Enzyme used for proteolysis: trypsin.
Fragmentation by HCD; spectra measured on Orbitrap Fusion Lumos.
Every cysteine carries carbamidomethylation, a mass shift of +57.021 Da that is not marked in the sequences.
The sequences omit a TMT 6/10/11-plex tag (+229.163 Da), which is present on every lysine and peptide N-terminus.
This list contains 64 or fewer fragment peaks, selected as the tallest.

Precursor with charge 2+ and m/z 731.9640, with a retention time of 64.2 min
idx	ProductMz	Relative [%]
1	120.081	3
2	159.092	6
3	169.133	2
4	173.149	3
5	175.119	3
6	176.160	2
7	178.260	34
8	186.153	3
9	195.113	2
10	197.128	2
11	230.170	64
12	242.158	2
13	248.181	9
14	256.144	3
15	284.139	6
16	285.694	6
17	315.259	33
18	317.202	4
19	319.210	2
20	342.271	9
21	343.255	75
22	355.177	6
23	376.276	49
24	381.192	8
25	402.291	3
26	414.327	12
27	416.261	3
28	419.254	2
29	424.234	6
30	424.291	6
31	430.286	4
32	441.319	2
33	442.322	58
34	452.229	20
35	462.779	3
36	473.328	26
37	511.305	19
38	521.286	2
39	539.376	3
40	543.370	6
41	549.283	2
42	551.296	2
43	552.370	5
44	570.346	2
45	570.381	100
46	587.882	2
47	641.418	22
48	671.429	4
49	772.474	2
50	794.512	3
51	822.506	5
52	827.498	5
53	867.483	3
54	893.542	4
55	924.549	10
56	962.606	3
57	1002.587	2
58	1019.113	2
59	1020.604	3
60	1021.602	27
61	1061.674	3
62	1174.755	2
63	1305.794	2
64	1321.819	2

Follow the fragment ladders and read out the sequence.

The precursor appears at m/z 731.9640 with charge 2+; its neutral mass is 1461.913 Da.

The y ladder begins at 19.018 (water plus a proton) and is read from the C-terminus:
y1 376.276: +357.258 = K(+229.16)
y2 473.328: +97.052 = P
y3 570.381: +97.053 = P
y4 641.418: +71.037 = A
y5 827.498: +186.080 = W
y6 924.549: +97.051 = P
y7 1021.602: +97.053 = P
Taking the last y ion from MH+ leaves 441.32 = a gap (could be L/I + V, after taking off the terminal +229.16, in either order)

b-ion series, N-terminus onward, starting at 1.007 (a proton):
b1 343.255: +342.248 = L/I with the terminal +229.16
b2 442.322: +99.067 = V
b3 539.376: +97.054 = P
b5 822.506: +283.130 = a gap (could be P + W, in either order)
b6 893.542: +71.036 = A
Taking water and the last b ion from MH+ leaves 551.37 = a gap (residues unknown)

The assignment is IVPPWAPPK, and calculation gives its mass as 1461.911 Da. Telling L from I takes more than these masses.

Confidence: 99%
Marked peaks:
159.092 W immonium
169.133 internal VP-CO
195.113 internal PP
197.128 internal VP
230.170 cleaved tag
256.144 internal PW-CO
284.139 internal PW
315.259 a1
343.255 b1
355.177 internal PWA
376.276 y1
381.192 internal PPW
414.327 a2
442.322 b2
452.229 internal PPWA
462.779 y6²⁺
473.328 y2
511.305 y7²⁺
539.376 b3
549.283 internal PPWAP
552.370 y3-H2O
570.381 y3
641.418 y4
794.512 a5
822.506 b5
827.498 y5
893.542 b6
924.549 y6
1021.602 y7
Probable co-eluting peptide: SLLQTTFLVDNKK (3+), giving b2 430.286, b3 543.370, b4 671.429, b5 772.474, y4 962.606, y5 1061.674, y6 1174.755, y7 1321.819